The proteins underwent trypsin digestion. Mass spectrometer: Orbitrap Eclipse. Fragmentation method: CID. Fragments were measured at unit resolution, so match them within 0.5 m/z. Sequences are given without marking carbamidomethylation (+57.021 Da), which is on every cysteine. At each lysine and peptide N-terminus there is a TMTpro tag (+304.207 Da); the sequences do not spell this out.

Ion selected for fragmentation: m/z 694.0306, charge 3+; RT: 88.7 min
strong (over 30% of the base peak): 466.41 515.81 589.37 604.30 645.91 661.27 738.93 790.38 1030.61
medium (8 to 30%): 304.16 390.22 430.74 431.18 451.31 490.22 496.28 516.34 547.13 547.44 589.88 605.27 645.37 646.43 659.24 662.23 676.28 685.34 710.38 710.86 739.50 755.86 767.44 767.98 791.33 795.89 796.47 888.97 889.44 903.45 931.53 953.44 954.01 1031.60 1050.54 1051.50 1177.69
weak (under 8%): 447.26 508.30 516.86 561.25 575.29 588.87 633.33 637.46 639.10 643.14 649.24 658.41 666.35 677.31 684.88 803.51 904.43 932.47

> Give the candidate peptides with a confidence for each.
{"QQELGAVFLEGGGWER": "almost certain"}

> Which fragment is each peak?
304.16 (y_2); 466.41 (b_6 2+); 490.22 (y_3); 515.81 (b_7 2+); 547.13 (y_4); 561.25 (b_2); 575.29 (y_10 2+); 589.37 (b_8 2+); 604.30 (y_5); 605.27 (y_5 iso1); 645.91 (b_9 2+); 661.27 (y_6); 662.23 (y_6 iso1); 710.38 (b_10 2+); 738.93 (b_11 2+); 767.44 (b_12 2+); 790.38 (y_7); 791.33 (y_7 iso1); 795.89 (b_13 2+); 803.51 (b_4); 888.97 (b_14 2+); 903.45 (y_8); 904.43 (y_8 iso1); 931.53 (b_6); 932.47 (b_6 iso1); 953.44 (b_15 2+); 1030.61 (b_7); 1031.60 (b_7 iso1); 1050.54 (y_9); 1051.50 (y_9 iso1); 1177.69 (b_8)

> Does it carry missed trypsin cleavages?
None present.

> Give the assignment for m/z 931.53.
The peak at m/z 931.53 is assigned to b_6, which represents the first 6 residues (QQELGA), charge 1+.

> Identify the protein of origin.
Dimethylglycine oxidase (KY5_1140, A0A291Q3R3), residues 442 to 457.